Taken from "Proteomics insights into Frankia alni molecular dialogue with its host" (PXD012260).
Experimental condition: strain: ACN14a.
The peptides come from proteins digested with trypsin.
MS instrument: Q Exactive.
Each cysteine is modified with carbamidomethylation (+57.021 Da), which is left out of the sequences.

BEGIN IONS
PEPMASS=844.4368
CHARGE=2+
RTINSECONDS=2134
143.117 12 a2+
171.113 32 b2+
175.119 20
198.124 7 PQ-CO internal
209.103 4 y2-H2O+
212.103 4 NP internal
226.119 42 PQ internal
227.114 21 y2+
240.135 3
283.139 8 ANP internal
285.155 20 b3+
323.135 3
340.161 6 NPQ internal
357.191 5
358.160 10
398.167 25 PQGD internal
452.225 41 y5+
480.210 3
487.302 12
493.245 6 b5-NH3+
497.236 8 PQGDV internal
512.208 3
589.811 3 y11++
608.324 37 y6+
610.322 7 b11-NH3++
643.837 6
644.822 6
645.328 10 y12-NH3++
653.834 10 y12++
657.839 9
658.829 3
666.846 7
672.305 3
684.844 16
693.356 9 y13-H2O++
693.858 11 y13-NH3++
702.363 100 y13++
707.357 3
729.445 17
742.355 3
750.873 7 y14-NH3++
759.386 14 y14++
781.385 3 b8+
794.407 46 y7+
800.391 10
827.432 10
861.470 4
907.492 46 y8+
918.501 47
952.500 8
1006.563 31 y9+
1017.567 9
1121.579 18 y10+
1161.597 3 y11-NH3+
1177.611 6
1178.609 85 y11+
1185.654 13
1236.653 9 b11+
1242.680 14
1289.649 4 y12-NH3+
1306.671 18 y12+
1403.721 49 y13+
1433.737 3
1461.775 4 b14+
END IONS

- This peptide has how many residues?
  16 residues long.

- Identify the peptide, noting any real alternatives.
  1) VANPQGDVLWRPGAHA (confident, 99%)
Likely co-fragmented peptide: VAEM(+15.99)GPAVGSSTLAQVR, 2+, precursor 844.94. Ions: y1+ (175.119), b7+ (672.305), y9+ (918.501), y10+ (1017.567), y12+ (1185.654), y13+ (1242.680)